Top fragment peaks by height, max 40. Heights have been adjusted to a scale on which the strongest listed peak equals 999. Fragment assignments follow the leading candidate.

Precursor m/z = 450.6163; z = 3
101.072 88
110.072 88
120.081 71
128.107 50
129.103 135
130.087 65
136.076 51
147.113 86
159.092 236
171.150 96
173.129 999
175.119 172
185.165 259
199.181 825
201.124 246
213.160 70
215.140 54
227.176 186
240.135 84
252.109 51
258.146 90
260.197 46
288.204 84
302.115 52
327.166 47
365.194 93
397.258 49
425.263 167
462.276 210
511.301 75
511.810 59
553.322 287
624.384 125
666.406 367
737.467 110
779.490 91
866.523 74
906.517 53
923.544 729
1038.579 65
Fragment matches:
175.119  y1
288.204  y2
425.263  y3
553.322  y4
666.406  y5
779.490  y6
866.523  y7
923.544  y8
462.276  y8++
511.810  y9++
227.176  b2
906.517  y8-NH3
199.181  a2
173.129  int. TV-CO
201.124  int. TV
215.140  int. IT
240.135  int. TVG-H2O
258.146  int. TVG
101.072  immonium Q
110.072  immonium H
Suggested sequence: LITVGSILQHIR
Estimated confidence: 99%
Runners-up: n/a
Theoretical neutral mass: 1348.8191 Da
Observed mass: 1348.827 Da

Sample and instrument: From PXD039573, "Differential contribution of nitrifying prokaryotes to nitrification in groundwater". Conditions of this sample: material: groundwater filter biomass (0.2 µm); setting: karstic carbonate rock aquifer groundwater; extract: phenol-chloroform protein extract, in-gel tryptic digest. Proteolysis: trypsin. The mass spectrometer used was Q Exactive HF, with HCD as the fragmentation method.